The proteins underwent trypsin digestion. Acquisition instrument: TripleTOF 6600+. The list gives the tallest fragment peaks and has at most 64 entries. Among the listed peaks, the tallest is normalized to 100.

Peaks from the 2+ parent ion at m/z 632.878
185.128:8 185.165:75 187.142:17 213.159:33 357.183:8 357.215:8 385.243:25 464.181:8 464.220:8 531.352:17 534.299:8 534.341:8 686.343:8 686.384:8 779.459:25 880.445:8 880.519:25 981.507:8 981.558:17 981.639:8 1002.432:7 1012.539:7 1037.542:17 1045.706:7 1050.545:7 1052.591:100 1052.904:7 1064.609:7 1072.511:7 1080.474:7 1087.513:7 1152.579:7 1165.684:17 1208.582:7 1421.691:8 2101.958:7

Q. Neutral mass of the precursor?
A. Evaluating 2 × (m/z − 1.00728) gives 1263.741 Da.

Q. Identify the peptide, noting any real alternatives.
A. {"VLATTTFASIIK": "very high, 99%"}

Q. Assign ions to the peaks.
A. 1052.591 = y10, 185.165 = a2, 213.159 = b2, 385.243 = b4, 779.459 = y7, 880.519 = y8, 1165.684 = y11, 531.352 = y5, 981.558 = y9, 185.128 = internal-LA

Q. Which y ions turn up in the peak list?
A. y5, y7, y8, y9, y10 and y11.